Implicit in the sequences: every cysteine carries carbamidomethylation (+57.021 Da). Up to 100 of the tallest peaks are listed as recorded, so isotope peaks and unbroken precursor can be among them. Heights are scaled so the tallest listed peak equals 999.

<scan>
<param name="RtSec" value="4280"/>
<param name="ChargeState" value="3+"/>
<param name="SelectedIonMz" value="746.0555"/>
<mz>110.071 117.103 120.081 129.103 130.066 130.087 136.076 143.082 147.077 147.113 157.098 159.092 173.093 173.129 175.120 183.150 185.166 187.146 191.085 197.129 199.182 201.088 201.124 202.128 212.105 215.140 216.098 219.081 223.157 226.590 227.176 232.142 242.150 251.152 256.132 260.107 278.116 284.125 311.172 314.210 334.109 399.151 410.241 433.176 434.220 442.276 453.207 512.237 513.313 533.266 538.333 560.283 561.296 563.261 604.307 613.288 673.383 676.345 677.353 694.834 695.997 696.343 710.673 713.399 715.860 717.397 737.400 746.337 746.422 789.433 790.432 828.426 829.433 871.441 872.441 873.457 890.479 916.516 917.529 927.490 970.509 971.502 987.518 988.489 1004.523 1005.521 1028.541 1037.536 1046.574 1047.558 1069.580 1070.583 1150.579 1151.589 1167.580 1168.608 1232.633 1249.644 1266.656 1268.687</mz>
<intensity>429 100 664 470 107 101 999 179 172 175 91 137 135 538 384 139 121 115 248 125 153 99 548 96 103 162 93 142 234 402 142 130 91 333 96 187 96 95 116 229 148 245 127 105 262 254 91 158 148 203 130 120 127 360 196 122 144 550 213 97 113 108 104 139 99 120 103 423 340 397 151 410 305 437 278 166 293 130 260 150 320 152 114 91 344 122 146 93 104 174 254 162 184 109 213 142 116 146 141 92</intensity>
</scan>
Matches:
- SMDVKPNVVVYNTLLEAMGR (prob. 0.99)
Modified residues: none | Chemical formula: C97H162N26O30S2 | Calculated monoisotopic mass: 2235.1392 Da | Precursor error: +2.5 ppm | Share of listed intensity explained: 36% | Bonds covered: 14 of 19 | Protein: Pentatricopeptide repeat-containing protein At5g46580, chloroplastic (At5g46580, Q9LS25) | Taxon: Arabidopsis thaliana | Stretches of unproven order: S1-M2, K5-V8, A17-M18
Peak labels:
y1: 175.120
y2: 232.142
y4: 434.220
y5: 563.261
y6: 676.345
y7: 789.433
y8: 890.479
y9: 1004.523
y10: 1167.580
y11: 1266.656
b2: 219.081
b3: 334.109
b4: 433.176
b8: 871.441
b9: 970.509
b10: 1069.580
b11: 1232.633
y8-NH3: 873.457
y11-NH3: 1249.644
b13-NH3++: 715.860
a2: 191.085
PNV internal: 311.172
PNVV internal: 410.241
Y immonium: 136.076
y6 iso1: 677.353
y7 iso1: 790.432
b8 iso1: 872.441
y9 iso1: 1005.521
b10 iso1: 1070.583
Looks chimeric with: VCTDSTFLITATVDEAAPGLR/3 at m/z 746.38, with b2 260.107, y4 442.276, y5 513.313, y7 713.399, y8 828.426, y9 927.490, y10 1028.541

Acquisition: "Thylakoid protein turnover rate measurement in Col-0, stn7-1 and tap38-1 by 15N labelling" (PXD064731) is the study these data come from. Material from Arabidopsis thaliana was analysed. Conditions of this sample: strain: Col-0; genotype: wild type; treatment: 15N metabolic labelling. Digestion: trypsin. Instrument used: Orbitrap Exploris 240. Fragmentation used: HCD.